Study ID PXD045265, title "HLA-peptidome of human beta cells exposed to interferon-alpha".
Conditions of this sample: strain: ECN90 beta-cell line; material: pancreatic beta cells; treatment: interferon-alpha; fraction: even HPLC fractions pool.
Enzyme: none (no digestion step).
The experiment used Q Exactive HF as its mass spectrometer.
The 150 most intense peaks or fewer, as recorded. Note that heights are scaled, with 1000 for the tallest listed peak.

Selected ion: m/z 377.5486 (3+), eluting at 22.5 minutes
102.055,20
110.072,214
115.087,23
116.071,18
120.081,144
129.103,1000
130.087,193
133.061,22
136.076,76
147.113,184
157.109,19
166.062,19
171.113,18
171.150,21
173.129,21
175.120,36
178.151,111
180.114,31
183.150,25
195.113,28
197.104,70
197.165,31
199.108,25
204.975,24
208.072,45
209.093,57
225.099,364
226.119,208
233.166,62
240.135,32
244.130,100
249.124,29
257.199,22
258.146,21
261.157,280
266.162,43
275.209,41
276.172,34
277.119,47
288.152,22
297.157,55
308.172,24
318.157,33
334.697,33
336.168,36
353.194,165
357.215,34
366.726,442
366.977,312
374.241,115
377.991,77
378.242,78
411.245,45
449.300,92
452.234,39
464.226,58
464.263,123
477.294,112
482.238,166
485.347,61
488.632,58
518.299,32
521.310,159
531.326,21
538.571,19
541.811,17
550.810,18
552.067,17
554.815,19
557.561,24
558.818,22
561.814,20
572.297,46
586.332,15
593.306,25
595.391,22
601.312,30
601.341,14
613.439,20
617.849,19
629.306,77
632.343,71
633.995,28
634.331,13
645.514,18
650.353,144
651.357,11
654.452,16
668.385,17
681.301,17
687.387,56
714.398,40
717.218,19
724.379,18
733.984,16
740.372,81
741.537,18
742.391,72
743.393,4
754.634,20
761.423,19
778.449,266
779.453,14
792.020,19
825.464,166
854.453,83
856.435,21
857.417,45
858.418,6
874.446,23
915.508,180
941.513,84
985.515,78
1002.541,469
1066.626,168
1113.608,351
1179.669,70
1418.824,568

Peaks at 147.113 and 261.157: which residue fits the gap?
The separation is 114.044, consistent with asparagine (N) at residue mass 114.043.

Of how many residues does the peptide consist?
Number of residues: 9.

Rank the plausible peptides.
KSHKEFLNK, probability 0.99

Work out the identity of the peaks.
147.113: y1
261.157: y2
374.241: y3
521.310: y4
650.353: y5
778.449: y6
915.508: y7
1002.541: y8
353.194: b3
129.103: y1-H2O
130.087: y1-NH3
244.130: y2-NH3
357.215: y3-NH3
632.343: y5-H2O
761.423: y6-NH3
985.515: y8-NH3
199.108: b2-NH3
336.168: b3-NH3
464.263: b4-NH3
593.306: b5-NH3
297.157: b5-NH3++
740.372: b6-NH3
482.238: internal SHKE
518.299: internal KEFL
102.055: Imm-E
110.072: Imm-H
120.081: Imm-F
651.357: y5 isotope
779.453: y6 isotope

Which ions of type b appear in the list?
b3.

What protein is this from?
Trafficking protein particle complex subunit 11 (TRAPPC11, Q7Z392), residues 208 to 216.